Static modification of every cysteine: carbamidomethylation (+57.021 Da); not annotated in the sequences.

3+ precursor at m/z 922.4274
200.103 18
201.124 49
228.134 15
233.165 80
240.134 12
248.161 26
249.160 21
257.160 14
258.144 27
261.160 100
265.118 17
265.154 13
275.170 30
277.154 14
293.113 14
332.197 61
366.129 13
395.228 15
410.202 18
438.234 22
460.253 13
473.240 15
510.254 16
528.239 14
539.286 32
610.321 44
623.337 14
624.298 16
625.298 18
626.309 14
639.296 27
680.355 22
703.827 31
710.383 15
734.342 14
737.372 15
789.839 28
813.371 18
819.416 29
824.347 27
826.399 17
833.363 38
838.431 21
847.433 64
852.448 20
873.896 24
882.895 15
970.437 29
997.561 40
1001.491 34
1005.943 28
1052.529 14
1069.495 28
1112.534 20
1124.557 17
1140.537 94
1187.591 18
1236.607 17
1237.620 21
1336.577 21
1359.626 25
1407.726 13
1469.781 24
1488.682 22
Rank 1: [+42.0106]-MDPIREGEVAHEGDSVYTLNDFTK (prob. 0.99)
Chemical formula: C119H181N31O43S
Theoretical neutral mass: 2764.2650 Da
Precursor mass error: -1.7 ppm
Explained intensity: 38%
Protein: Cyclin-dependent kinase 1 (cdk-1, P34556)
Species: Caenorhabditis elegans
Labelled peaks:
248.161: y2
395.228: y3
510.254: y4
624.298: y5
639.296: b11(2+)
703.827: b12(2+)
737.372: y6
789.839: b14(2+)
813.371: y14(2+)
824.347: b7-NH3
826.399: y22(3+)
833.363: b15(2+)
838.431: y7
873.896: b16-H2O(2+)
882.895: b16(2+)
970.437: b8
1001.491: y8
1005.943: b18-H2O(2+)
1069.495: b9
1112.534: a10
1140.537: b10
1187.591: y10
1359.626: y12
1488.682: y13

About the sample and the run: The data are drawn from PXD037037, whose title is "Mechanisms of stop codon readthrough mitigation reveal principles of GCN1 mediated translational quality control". The study's record names Caenorhabditis elegans and Homo sapiens. The digesting enzyme was trypsin. Which instrument and fragmentation? Q Exactive HF and HCD.